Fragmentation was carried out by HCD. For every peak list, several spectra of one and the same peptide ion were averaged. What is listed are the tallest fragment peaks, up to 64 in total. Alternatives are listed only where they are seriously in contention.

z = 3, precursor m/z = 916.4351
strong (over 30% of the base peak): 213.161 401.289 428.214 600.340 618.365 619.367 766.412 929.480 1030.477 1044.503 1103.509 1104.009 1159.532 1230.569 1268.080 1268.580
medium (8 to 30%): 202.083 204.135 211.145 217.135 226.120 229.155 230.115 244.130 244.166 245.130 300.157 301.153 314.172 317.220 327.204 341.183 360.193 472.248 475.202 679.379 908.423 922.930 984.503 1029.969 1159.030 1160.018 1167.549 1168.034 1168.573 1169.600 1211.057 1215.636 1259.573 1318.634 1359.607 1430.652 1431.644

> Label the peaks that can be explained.
401.289 = y3 | 679.379 = y5 | 766.412 = y6 | 929.480 = y7 | 1044.503 = y8 | 1159.532 = y9 | 1230.569 = y10 | 1359.607 = y11 | 1430.652 = y12 | 1029.969 = y17(2+) | 1103.509 = y18(2+) | 1167.549 = y19(2+) | 1211.057 = y20(2+) | 1268.080 = y21(2+) | 213.161 = b2 | 327.204 = b3 | 1159.030 = y19-17(2+) | 1259.573 = y21-17(2+) | 202.083 = internal-NS | 301.153 = internal-VNS | 1030.477 = y17(2+) M+1 | 1104.009 = y18(2+) M+1 | 1168.034 = y19(2+) M+1 | 1268.580 = y21(2+) M+1 | 1431.644 = y12 M+1

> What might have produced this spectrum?
LVNSQFSQRQEAEADDYSYDLLR 0.99

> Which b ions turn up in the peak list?
b2 and b3.

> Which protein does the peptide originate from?
Metalloprotease LoiP (loiP, P25894), residues 179 to 201.

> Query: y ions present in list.
y3, y5, y6, y7, y8, y9, y10, y11, y12, y17, y18, y19, y20 and y21.

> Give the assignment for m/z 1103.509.
The ion y18(2+) accounts for m/z 1103.509: the last 18 residues (FSQRQEAEADDYSYDLLR), charge 2+.